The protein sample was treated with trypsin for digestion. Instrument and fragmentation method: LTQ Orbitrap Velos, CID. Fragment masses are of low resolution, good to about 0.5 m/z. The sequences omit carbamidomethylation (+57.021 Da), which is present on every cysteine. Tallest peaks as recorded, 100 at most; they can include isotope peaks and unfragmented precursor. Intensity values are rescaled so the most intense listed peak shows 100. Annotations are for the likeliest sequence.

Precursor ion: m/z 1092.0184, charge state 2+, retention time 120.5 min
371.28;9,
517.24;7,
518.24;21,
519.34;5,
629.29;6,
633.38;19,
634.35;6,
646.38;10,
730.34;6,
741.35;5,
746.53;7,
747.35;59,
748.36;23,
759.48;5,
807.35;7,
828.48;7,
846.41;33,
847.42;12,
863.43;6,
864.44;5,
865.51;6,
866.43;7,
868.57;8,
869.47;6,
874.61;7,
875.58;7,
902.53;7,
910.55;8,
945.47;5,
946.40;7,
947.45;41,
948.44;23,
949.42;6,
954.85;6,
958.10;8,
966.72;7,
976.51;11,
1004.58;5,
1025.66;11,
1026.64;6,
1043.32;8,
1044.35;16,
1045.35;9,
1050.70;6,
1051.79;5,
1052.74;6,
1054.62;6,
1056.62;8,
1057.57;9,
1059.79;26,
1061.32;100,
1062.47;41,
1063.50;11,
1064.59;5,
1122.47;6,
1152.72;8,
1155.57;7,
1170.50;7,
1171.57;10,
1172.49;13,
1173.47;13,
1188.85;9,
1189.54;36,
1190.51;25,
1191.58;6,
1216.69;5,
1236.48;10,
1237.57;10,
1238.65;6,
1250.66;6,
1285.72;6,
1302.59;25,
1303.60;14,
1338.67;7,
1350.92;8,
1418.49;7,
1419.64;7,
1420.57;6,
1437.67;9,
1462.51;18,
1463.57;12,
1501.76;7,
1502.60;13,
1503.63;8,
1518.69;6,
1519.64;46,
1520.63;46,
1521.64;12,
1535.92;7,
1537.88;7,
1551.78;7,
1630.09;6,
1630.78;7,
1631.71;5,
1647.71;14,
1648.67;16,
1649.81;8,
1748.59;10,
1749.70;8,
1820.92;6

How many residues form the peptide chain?
18 residues long.

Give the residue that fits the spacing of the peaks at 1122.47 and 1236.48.
That is a gap of 114.01, so it matches asparagine (N) (residue mass 114.04).

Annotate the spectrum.
371.28 y2; 633.38 y4; 747.35 y5; 846.41 y6; 947.45 y7; 1061.32 y8; 1189.54 y9; 1302.59 y10; 1462.51 y11; 1519.64 y12; 1647.71 y13; 910.55 y15(2+); 1122.47 b10; 1236.48 b11; 730.34 y5-NH3; 1044.35 y8-NH3; 1171.57 y9-H2O; 1172.49 y9-NH3; 1502.60 y12-NH3; 1630.78 y13-NH3; 646.38 b6-H2O; 863.43 b8-H2O; 976.51 b9-H2O; 1419.64 b13-NH3; 1648.67 b15-NH3; 518.24 y3 or b5-H2O; 634.35 y4 isotope; 748.36 y5 isotope; 847.42 y6 isotope; 948.44 y7 isotope; 1045.35 y8-NH3 isotope; 1062.47 y8 isotope; 1190.51 y9 isotope; 1303.60 y10 isotope; 1420.57 b13-NH3 isotope; 1463.57 y11 isotope; 1503.63 y12-NH3 isotope; 1520.63 y12 isotope; 1631.71 y13-NH3 isotope; 1649.81 b15-NH3 isotope

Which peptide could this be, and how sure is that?
SYIATQGCLQNTVNDFWR(+10)
ID confidence: almost certain

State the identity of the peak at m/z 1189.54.
The peak at m/z 1189.54 comes from y9, that is, the last 9 residues (QNTVNDFWR), charge 1+.

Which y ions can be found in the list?
y2, y4, y5, y6, y7, y8, y9, y10, y11, y12, y13 and y15.

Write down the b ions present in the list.
b10 and b11.

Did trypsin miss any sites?
It has none.